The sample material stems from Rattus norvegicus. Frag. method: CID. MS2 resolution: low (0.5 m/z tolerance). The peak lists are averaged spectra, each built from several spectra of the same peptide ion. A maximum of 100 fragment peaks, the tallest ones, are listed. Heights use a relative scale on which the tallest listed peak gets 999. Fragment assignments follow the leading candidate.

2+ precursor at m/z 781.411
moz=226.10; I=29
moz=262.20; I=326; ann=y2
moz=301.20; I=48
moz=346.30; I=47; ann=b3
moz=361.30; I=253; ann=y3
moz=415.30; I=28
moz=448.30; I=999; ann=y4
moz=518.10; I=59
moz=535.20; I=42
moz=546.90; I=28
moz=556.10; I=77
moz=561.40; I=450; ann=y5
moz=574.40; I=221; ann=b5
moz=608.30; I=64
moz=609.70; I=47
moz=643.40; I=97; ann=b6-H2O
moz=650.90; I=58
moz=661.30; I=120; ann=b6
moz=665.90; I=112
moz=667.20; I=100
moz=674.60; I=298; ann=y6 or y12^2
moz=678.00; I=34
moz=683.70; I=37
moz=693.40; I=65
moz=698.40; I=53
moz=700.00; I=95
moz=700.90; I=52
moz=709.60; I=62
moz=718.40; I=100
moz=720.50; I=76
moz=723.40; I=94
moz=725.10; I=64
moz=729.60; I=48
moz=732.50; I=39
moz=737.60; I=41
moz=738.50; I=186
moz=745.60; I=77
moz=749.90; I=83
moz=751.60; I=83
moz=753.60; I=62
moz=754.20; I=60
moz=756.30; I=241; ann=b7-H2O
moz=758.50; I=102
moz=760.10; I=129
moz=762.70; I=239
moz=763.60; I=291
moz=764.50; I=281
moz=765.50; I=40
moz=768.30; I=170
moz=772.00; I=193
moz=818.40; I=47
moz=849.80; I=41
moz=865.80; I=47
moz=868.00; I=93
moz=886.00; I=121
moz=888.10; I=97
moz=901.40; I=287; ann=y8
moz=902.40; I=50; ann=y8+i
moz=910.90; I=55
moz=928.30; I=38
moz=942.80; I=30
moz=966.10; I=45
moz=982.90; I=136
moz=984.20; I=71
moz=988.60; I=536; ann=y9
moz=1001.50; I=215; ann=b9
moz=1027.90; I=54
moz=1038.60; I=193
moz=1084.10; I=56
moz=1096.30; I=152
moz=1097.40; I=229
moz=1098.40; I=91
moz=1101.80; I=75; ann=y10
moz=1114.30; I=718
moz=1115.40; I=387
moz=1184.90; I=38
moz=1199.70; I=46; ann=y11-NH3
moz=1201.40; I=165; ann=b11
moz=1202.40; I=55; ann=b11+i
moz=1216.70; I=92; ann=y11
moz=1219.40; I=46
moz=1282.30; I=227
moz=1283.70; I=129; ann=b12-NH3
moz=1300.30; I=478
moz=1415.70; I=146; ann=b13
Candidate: DVMDLSLNLLSVDK [almost certain]